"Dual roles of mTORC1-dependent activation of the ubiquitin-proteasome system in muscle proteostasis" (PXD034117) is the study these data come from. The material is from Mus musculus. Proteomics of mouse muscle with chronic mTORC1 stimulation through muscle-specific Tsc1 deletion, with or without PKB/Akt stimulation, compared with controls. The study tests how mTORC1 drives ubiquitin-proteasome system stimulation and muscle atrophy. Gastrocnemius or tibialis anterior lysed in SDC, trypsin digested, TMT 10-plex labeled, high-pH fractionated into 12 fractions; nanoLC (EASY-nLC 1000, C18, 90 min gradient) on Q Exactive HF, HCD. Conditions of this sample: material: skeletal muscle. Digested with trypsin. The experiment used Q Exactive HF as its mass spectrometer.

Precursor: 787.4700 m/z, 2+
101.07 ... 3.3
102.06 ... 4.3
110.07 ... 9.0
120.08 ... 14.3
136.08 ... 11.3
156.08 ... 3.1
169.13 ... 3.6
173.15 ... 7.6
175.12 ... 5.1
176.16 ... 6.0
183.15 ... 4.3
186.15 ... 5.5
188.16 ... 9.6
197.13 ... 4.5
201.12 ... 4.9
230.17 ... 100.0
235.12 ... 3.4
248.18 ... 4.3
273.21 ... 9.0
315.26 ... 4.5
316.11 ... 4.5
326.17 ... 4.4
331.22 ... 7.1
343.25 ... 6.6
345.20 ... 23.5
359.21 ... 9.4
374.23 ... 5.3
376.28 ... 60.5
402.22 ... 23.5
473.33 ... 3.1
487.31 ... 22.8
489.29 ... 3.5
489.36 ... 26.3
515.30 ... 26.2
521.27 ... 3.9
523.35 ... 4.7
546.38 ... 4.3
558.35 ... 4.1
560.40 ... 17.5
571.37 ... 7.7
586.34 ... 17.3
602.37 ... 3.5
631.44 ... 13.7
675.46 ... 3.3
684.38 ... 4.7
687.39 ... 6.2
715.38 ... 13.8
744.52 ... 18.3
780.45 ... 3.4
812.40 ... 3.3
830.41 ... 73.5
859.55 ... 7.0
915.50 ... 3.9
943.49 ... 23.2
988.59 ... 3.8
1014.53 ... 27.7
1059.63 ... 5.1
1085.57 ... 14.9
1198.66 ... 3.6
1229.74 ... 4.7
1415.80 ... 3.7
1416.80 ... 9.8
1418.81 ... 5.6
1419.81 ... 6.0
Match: (+229.16)-DGLAEDLAALK(+229.16) (high)
Molecular formula: C64[13C]8H122N14[15N]2O22 | Precursor mass error: +8.0 ppm | Intensity explained: 73% | Bond coverage: 10 of 10 | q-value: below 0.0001 | Source protein: Peripherin (Prph, P15331) | Stretches of unproven order: none
Fragment ions:
101.07 ... 3.3 unknown
102.06 ... 4.3 Imm-E
110.07 ... 9.0 unknown
120.08 ... 14.3 unknown
136.08 ... 11.3 unknown
156.08 ... 3.1 unknown
169.13 ... 3.6 unknown
173.15 ... 7.6 unknown
175.12 ... 5.1 unknown
176.16 ... 6.0 unknown
183.15 ... 4.3 unknown
186.15 ... 5.5 unknown
188.16 ... 9.6 unknown
197.13 ... 4.5 unknown
201.12 ... 4.9 unknown
230.17 ... 100.0 cleaved tag
235.12 ... 3.4 unknown
248.18 ... 4.3 unknown
273.21 ... 9.0 unknown
315.26 ... 4.5 unknown
316.11 ... 4.5 internal AED
326.17 ... 4.4 unknown
331.22 ... 7.1 unknown
343.25 ... 6.6 unknown
345.20 ... 23.5 b1
359.21 ... 9.4 unknown
374.23 ... 5.3 a2
376.28 ... 60.5 y1
402.22 ... 23.5 b2
473.33 ... 3.1 unknown
487.31 ... 22.8 a3
489.29 ... 3.5 unknown
489.36 ... 26.3 y2
515.30 ... 26.2 b3
521.27 ... 3.9 unknown
523.35 ... 4.7 unknown
546.38 ... 4.3 unknown
558.35 ... 4.1 a4
560.40 ... 17.5 y3
571.37 ... 7.7 unknown
586.34 ... 17.3 b4
602.37 ... 3.5 unknown
631.44 ... 13.7 y4
675.46 ... 3.3 unknown
684.38 ... 4.7 unknown
687.39 ... 6.2 a5
715.38 ... 13.8 b5
744.52 ... 18.3 y5
780.45 ... 3.4 unknown
812.40 ... 3.3 b6-H2O
830.41 ... 73.5 b6
859.55 ... 7.0 y6
915.50 ... 3.9 a7
943.49 ... 23.2 b7
988.59 ... 3.8 y7
1014.53 ... 27.7 b8
1059.63 ... 5.1 y8
1085.57 ... 14.9 b9
1198.66 ... 3.6 b10
1229.74 ... 4.7 y10
1415.80 ... 3.7 unknown
1416.80 ... 9.8 unknown
1418.81 ... 5.6 unknown
1419.81 ... 6.0 unknown